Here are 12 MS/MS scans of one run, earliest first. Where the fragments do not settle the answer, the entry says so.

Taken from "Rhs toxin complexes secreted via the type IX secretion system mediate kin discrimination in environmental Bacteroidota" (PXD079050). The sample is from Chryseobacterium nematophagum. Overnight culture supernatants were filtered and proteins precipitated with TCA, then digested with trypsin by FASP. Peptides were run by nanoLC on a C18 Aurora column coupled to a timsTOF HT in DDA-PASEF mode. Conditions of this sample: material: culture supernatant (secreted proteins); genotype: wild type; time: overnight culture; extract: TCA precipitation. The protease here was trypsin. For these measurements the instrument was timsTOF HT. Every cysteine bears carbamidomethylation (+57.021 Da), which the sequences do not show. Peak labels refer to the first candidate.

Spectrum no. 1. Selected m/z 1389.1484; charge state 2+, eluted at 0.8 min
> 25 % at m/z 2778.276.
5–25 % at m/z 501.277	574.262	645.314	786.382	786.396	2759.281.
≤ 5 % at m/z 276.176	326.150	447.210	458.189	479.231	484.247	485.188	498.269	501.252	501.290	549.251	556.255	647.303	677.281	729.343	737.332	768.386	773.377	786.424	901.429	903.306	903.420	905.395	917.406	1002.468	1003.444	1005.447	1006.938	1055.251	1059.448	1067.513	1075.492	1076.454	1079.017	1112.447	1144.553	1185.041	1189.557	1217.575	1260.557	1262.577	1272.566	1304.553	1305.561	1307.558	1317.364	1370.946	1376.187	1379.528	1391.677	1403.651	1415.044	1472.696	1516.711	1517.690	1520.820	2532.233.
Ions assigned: 786.396 = y7; 501.277 = y4; 574.262 = b6; 645.314 = b7; 1305.561 = y12 13C; 1002.468 = y9; 1144.553 = y11; 1260.557 = b13; 484.247 = y4-NH3; 556.255 = b6-H2O; 1076.454 = b11; 1516.711 = y14; 768.386 = y7-H2O; 1403.651 = y13; 901.429 = y8; 1304.553 = y12; 1472.696 = b15
What it could be:
1) NMVTGAAQMDGAILVCAATDGPMPQTR via the M+1 peak	85%
2) none of these	15%
Bond coverage: 11 of 26; Measured neutral mass: 2776.282 Da (M+1 peak)

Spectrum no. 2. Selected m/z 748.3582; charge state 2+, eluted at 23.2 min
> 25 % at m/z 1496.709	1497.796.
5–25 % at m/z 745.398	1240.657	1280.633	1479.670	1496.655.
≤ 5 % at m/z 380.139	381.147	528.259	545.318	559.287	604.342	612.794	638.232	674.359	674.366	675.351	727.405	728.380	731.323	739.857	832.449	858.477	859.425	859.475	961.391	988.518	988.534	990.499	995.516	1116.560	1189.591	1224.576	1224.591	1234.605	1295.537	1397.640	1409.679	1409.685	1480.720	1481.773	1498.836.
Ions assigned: 745.398 = y6; 638.232 = b5; 859.475 = y7 13C; 858.477 = y7; 545.318 = y4; 1116.560 = y9; 674.359 = y5; 728.380 = y6-NH3; 380.139 = b3
What it could be:
1) SQ(deam)YEQ(deam)LAEQNRK	55%
2) none of these	45%
Measured neutral mass: 1494.702 Da

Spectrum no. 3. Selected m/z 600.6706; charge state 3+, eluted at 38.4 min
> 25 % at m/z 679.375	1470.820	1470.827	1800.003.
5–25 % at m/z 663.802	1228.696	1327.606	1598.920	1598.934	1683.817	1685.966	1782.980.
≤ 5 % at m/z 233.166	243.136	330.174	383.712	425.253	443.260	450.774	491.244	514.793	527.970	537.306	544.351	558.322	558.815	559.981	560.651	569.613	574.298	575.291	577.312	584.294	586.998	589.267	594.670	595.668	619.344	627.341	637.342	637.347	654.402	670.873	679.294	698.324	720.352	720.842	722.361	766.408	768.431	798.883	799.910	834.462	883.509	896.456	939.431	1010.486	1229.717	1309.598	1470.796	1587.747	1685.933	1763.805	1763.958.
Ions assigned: 1800.003 = precursor; 1470.827 = y12; 679.375 = y11(2+); 1598.920 = y13; 1685.966 = y14; 1228.696 = y10; 594.670 = precursor-H2O(3+); 330.174 = b3; 834.462 = y14-H2O(2+); 514.793 = y8(2+); 443.260 = b4; 425.253 = b4-H2O; 654.402 = y5-NH3
What it could be:
1) NSKIEISELN(deam)RVIQR	65%
2) NSKIEISELNRVIQ(deam)R	30%
Measured neutral mass: 1798.990 Da

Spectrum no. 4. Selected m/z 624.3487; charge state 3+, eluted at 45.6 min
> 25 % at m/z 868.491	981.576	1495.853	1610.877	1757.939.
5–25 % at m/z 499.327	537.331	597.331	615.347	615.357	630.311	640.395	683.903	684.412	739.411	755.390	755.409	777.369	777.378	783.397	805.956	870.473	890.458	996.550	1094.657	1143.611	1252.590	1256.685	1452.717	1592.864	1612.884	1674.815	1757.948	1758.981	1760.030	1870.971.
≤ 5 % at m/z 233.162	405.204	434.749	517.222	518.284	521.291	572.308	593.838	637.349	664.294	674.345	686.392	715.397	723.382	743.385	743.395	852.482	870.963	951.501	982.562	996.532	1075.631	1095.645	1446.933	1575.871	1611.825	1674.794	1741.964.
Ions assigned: 1610.877 = b16; 1757.939 = y17; 868.491 = y9; 1495.853 = y15; 981.576 = y10; 615.347 = y6; 1094.657 = y11; 683.903 = y14(2+); 777.378 = b7; 805.956 = b16(2+); 890.458 = b8; 640.395 = y13(2+); 1256.685 = b12; 1592.864 = b16-H2O; 870.473 = y17-H2O(2+); 755.409 = y8; 597.331 = y6-H2O; 739.411 = y15-H2O(2+); 405.204 = y4; 233.162 = a2; 434.749 = y9(2+); 686.392 = y7; 870.963 = y17-NH3(2+); 518.284 = y5
What it could be:
1) IFDESGKLILS(-h2o)APLGSNK	90%
Precursor error: +2.3 ppm; Bond coverage: 13 of 17; Measured neutral mass: 1870.024 Da

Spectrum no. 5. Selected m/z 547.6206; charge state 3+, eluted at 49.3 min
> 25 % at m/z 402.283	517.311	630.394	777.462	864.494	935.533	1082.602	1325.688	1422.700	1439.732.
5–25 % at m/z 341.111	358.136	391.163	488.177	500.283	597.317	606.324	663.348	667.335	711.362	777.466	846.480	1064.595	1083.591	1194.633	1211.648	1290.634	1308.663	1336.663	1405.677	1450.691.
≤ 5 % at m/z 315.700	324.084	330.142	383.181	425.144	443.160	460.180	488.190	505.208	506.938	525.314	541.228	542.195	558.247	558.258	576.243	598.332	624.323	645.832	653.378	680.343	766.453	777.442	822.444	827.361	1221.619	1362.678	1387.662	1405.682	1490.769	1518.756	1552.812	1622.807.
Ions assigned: 864.494 = y7; 935.533 = y8; 1082.602 = y9; 1439.732 = y12; 630.394 = y5; 1422.700 = y12-NH3; 517.311 = y4; 777.462 = y6; 1325.688 = y11; 402.283 = y3; 358.136 = int. NNQ(deam); 663.348 = y11(2+); 606.324 = y10(2+); 1308.663 = y11-NH3; 846.480 = y7-H2O; 1211.648 = y10; 500.283 = y4-NH3; 391.163 = int. NQ(deam)F; 711.362 = y12-H2O(2+); 597.317 = y10-H2O(2+); 1064.595 = y9-H2O; 315.700 = y5(2+); 505.208 = int. NNQ(deam)F; 541.228 = b5-NH3; 1552.812 = y13; 558.247 = b5
What it could be:
1) SLNNQ(deam)FASFIDKVR via the M+1 peak	90%
Bond coverage: 11 of 13; Measured neutral mass: 1639.840 Da (M+1 peak)

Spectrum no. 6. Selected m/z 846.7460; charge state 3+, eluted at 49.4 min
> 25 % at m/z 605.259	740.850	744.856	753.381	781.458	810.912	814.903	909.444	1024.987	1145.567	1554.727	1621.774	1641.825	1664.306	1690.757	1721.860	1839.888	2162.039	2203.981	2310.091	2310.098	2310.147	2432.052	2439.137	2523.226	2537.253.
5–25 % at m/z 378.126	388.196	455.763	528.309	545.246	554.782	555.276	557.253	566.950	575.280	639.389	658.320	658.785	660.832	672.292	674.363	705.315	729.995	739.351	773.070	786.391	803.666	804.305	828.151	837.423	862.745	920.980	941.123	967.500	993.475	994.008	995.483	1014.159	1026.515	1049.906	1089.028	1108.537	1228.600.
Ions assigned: 2310.098 = y22; 810.912 = y16(2+); 1024.987 = y20(2+); 909.444 = y18-NH3(2+); 605.259 = b5; 2439.137 = y23; 753.381 = y15(2+); 1108.537 = y11; 967.500 = y19(2+); 388.196 = y8(2+); 554.782 = y11(2+)
What it could be:
1) VEFNDVN(deam)VDNGILYAVGGDKN(deam)GAR	30%
2) VEFNDVNVDN(deam)GILYAVGGDKN(deam)GAR	25%
3) none of these	45%
Measured neutral mass: 2537.216 Da

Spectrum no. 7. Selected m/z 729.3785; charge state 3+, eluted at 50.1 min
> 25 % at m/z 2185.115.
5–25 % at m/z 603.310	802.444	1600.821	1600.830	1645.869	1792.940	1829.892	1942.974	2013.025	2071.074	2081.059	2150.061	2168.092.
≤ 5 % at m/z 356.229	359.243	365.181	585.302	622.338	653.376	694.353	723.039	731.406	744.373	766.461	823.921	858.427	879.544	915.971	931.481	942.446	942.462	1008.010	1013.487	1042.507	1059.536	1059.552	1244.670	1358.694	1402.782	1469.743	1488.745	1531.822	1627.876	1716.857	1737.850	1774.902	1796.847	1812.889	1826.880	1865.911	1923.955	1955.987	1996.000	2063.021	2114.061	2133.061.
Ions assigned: 2185.115 = precursor; 1942.974 = y17; 1829.892 = y16; 2071.074 = y18; 603.310 = y5; 1600.821 = y14; 802.444 = y7; 931.481 = y8; 731.406 = y6; 1358.694 = y12; 356.229 = b3; 1013.487 = b9; 1059.536 = y9; 858.427 = y15(2+); 359.243 = y3; 744.373 = y13(2+); 585.302 = b5; 622.338 = y11(2+); 942.446 = b8; 723.039 = precursor-H2O(3+); 1826.880 = b16
What it could be:
1) NKLNDLEDALQQ(deam)AKEDLAR via the M+1 peak	90%
Bond coverage: 15 of 18; Measured neutral mass: 2185.114 Da (M+1 peak)

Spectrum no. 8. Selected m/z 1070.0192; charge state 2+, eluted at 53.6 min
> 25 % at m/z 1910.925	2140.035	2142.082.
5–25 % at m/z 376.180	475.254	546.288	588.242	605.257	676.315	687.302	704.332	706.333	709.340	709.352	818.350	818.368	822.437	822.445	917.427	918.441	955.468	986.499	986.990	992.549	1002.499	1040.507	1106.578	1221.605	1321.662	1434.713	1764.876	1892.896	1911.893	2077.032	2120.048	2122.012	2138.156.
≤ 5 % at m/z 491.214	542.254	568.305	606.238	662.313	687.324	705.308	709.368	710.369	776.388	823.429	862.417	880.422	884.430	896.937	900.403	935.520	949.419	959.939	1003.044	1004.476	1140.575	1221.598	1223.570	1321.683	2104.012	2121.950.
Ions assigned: 376.180 = b3; 546.288 = y6; 704.332 = b6; 1434.713 = y14; 955.468 = y18(2+); 475.254 = y5; 822.437 = y8; 992.549 = y10; 1221.605 = y12; 709.352 = y7; 818.368 = b7; 605.257 = b5; 1892.896 = y18-NH3; 687.302 = b6-NH3; 917.427 = b8; 1106.578 = y11; 900.403 = b8-NH3; 935.520 = y9
What it could be:
1) VEFNDVNVDNGILYAVGGDK via the M+1 peak	80%
2) VEFN(deam)DVNVDNGILYAVGGDK	10%
Measured neutral mass: 2138.024 Da (M+1 peak)

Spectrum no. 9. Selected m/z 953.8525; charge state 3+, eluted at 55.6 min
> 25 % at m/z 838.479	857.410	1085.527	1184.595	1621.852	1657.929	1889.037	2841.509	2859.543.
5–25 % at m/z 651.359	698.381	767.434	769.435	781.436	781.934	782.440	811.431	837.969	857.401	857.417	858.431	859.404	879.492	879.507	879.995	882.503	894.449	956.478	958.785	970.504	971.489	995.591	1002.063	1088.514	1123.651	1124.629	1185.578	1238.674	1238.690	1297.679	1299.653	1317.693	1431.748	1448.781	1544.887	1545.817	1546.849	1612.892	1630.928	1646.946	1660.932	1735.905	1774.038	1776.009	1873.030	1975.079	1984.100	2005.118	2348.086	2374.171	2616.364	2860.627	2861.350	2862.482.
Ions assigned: 1085.527 = y9; 1184.595 = y10; 1621.852 = y14; 1657.929 = b15-H2O; 838.479 = b15(2+); 882.503 = b8; 782.440 = b14(2+) 13C; 781.934 = b14(2+); 1297.679 = y11; 995.591 = b9; 970.504 = y8; 1431.748 = b13-H2O; 2616.364 = b23; 857.417 = y7; 1238.674 = b11; 1545.817 = b14-NH3; 811.431 = y14(2+); 1002.063 = b18(2+); 698.381 = b6; 1735.905 = y15; 1124.629 = b10; 879.995 = b16-NH3(2+) 13C; 2374.171 = y21-NH3; 879.492 = b16-NH3(2+)
What it could be:
1) IKNLNDALIQ(deam)NPNLLVDIPCNELPK	70%
2) IKNLNDALIQNPNLLVDIPCNELPK via the M+1 peak	15%
3) IKNLNDALIQN(deam)PNLLVDIPCNELPK	10%
Measured neutral mass: 2858.536 Da

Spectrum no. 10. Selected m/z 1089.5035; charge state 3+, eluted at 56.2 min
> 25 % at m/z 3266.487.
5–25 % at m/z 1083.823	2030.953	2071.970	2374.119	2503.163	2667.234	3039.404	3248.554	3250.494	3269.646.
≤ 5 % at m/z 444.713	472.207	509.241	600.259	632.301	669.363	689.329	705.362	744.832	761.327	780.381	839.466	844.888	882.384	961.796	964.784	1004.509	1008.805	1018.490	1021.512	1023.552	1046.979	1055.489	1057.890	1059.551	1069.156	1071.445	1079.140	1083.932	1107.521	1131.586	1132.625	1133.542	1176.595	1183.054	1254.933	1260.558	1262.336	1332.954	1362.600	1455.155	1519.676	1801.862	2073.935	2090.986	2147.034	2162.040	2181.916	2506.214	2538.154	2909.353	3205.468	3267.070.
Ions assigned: 2071.970 = b17; 2503.163 = y23; 2374.119 = y22; 1801.862 = y17; 600.259 = b5; 844.888 = y16(2+); 780.381 = y15(2+); 1107.521 = y11; 472.207 = b4
What it could be:
1) DIENQYETQITQ(deam)IEHEVSSSGQEVQSSAK via the M+1 peak	25%
2) DIENQ(deam)YETQ(deam)ITQIEHEVSSSGQEVQSSAK	25%
3) DIENQYETQ(deam)ITQ(deam)IEHEVSSSGQEVQSSAK	20%
4) none of these	30%
Measured neutral mass: 3265.489 Da (M+1 peak)

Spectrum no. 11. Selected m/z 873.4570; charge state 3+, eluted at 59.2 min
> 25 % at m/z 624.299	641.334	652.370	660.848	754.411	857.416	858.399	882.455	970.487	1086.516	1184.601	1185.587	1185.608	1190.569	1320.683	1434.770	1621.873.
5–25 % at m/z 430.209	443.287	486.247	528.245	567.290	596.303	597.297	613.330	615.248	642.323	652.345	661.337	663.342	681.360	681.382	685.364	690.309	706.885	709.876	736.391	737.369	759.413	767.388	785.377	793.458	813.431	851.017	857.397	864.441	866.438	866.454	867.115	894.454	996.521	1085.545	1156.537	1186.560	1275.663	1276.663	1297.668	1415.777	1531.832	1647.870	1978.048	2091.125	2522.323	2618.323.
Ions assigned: 858.399 = y7; 1086.516 = y9; 754.411 = b7; 641.334 = b6; 882.455 = b8; 1185.587 = y10; 652.370 = int. PNLLVD; 624.299 = b6-NH3; 1320.683 = b12; 1190.569 = b11-NH3; 1978.048 = y17; 528.245 = b5; 486.247 = y8(2+); 1415.777 = b13-H2O; 996.521 = b9; 2091.125 = y18; 1647.870 = b15; 737.369 = b7-NH3; 613.330 = a6; 615.248 = int. PCN(deam)EL; 736.391 = b7-H2O; 864.441 = b8-H2O
What it could be:
1) NLNDALIQNPNLLVDIPCN(deam)ELPK	75%
2) none of these	25%
Measured neutral mass: 2617.349 Da

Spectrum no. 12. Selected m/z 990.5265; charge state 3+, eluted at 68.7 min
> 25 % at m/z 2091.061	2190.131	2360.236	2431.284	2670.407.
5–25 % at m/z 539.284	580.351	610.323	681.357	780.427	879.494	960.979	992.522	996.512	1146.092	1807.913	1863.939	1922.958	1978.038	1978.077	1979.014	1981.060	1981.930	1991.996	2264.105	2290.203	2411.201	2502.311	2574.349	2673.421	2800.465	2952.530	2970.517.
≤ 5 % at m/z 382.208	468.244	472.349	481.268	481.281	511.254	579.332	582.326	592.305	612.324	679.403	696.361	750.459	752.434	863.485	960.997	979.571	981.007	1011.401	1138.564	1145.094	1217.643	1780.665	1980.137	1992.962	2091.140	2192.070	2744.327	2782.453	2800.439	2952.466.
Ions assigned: 2670.407 = y28; 2190.131 = y22; 2091.061 = y21; 2431.284 = y25; 2360.236 = y24; 1991.996 = y20; 2502.311 = y26; 780.427 = b9; 960.979 = y19(2+); 681.357 = b8; 610.323 = b7; 1863.939 = y18; 539.284 = b6; 879.494 = b10; 996.512 = y20(2+); 592.305 = b7-H2O; 1145.094 = y23(2+); 382.208 = int. PAAAA; 582.326 = a7; 863.485 = y7; 2782.453 = y29-NH3; 468.244 = b5; 472.349 = y4; 752.434 = a9
What it could be:
1) GIEPAAAAVVVAGGGAGEAAEEKTEFDVILK	90%
Precursor error: +6.2 ppm; Bond coverage: 12 of 30; Measured neutral mass: 2968.558 Da